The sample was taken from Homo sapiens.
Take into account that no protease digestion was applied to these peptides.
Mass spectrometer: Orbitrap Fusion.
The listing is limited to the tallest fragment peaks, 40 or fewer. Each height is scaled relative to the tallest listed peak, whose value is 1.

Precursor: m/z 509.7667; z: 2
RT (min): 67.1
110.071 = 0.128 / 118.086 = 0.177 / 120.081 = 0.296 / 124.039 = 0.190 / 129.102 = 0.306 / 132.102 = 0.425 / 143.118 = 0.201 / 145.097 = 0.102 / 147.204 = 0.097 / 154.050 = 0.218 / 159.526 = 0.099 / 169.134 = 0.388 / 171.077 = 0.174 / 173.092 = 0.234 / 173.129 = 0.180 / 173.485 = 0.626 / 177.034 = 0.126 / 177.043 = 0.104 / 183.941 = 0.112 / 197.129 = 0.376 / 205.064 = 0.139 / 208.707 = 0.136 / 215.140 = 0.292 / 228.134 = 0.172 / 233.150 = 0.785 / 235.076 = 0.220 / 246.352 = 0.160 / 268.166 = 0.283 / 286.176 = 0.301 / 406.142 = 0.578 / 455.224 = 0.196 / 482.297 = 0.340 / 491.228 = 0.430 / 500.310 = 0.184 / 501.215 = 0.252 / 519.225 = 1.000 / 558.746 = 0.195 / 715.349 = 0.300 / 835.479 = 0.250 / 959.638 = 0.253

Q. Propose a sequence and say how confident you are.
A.
  SM[Oxidation]GNIPVATL, probability 0.99

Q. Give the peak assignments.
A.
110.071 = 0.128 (?) / 118.086 = 0.177 (?) / 120.081 = 0.296 (?) / 124.039 = 0.190 (?) / 129.102 = 0.306 (?) / 132.102 = 0.425 (y1) / 143.118 = 0.201 (?) / 145.097 = 0.102 (internal AT-CO) / 147.204 = 0.097 (?) / 154.050 = 0.218 (?) / 159.526 = 0.099 (?) / 169.134 = 0.388 (internal PV-CO) / 171.077 = 0.174 (b2-CH4SO) / 173.092 = 0.234 (internal AT) / 173.129 = 0.180 (?) / 173.485 = 0.626 (?) / 177.034 = 0.126 (?) / 177.043 = 0.104 (?) / 183.941 = 0.112 (?) / 197.129 = 0.376 (internal PV) / 205.064 = 0.139 (internal M[Oxidation]G) / 208.707 = 0.136 (?) / 215.140 = 0.292 (y2-H2O) / 228.134 = 0.172 (internal NI) / 233.150 = 0.785 (y2) / 235.076 = 0.220 (b2) / 246.352 = 0.160 (?) / 268.166 = 0.283 (internal PVA) / 286.176 = 0.301 (y3-H2O) / 406.142 = 0.578 (b4) / 455.224 = 0.196 (b5-CH4SO) / 482.297 = 0.340 (y5-H2O) / 491.228 = 0.430 (a5) / 500.310 = 0.184 (y5) / 501.215 = 0.252 (b5-H2O) / 519.225 = 1.000 (b5) / 558.746 = 0.195 (?) / 715.349 = 0.300 (b7) / 835.479 = 0.250 (?) / 959.638 = 0.253 (?)

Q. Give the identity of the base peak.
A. At m/z 519.225: b5, corresponding to the first 5 residues (SMGNI), charge 1+.